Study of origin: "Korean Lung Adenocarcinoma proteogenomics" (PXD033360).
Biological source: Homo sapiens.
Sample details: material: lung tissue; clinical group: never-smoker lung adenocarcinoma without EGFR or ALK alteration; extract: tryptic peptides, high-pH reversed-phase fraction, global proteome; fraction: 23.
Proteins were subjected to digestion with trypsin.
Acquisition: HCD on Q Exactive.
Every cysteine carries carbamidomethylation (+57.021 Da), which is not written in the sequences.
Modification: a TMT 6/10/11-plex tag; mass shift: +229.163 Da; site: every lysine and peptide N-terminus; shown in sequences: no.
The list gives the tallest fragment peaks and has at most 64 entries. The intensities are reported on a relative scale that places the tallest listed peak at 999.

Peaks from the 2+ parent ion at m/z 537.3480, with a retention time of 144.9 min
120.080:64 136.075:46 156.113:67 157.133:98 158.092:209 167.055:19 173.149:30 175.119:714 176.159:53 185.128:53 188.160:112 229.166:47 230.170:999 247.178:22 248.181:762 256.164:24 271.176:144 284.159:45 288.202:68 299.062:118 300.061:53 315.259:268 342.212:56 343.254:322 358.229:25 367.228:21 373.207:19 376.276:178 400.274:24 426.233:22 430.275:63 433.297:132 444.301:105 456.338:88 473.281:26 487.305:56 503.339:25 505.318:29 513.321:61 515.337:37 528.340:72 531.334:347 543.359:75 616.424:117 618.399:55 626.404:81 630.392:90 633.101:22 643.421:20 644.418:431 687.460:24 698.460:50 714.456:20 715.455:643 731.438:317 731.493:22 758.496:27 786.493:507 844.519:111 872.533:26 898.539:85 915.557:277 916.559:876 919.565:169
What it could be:
1. LTSLAALR: 99%
PTMs: only the fixed ones
Calculated mass: 1072.6807 Da
Precursor mass error: +0.7 ppm
Backbone bonds with an ion: 7 of 7
Taxon: Homo sapiens
Order taken from the database: none
Peak assignments:
- 230.170: intact tag
- 175.119: y1
- 715.455: b5
- 786.493: b6
- 644.418: b4
- 531.334: b3
- 343.254: b1
- 731.438: y7
- 315.259: a1
- 158.092: y1-NH3
- 271.176: y2-NH3
- 616.424: a4
- 444.301: b2
- 157.133: internal-LA-CO
- 630.392: y6
- 626.404: b4-H2O
- 543.359: y5
- 528.340: prec-H2O^2+
- 288.202: y2
- 430.275: y4
- 513.321: b3-H2O
- 342.212: y3-NH3
- 185.128: internal-LA
- 758.496: a6
- 503.339: a3
- 687.460: a5
- 256.164: internal-LAA
- 373.207: internal-TSLA